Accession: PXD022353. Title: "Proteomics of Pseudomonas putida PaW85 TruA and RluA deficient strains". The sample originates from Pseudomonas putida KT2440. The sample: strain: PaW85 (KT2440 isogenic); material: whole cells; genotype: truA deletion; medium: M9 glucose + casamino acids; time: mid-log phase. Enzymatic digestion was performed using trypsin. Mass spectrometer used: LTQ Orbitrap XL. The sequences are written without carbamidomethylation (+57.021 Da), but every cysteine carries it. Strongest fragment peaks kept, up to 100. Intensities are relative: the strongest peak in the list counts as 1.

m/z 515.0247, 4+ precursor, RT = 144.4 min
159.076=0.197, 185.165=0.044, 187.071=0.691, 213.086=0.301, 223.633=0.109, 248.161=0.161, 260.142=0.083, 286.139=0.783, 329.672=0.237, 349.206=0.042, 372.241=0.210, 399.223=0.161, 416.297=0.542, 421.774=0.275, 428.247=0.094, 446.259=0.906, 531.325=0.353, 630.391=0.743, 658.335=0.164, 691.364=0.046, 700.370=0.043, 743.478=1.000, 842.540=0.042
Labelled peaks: 223.63 (y4 2+); 248.16 (y2); 260.14 (b2); 329.67 (y6 2+); 349.21 (y3); 428.25 (y4-H2O); 446.26 (y4); 658.34 (y6); 691.36 (b13-H2O 2+); 700.37 (b13 2+)
Top candidate: MKLETLAIHAGFSPDPTTK, probability 45%; MKLETLALHAGFSPDPTTK, probability 45%
Mass alone cannot separate the I and L versions.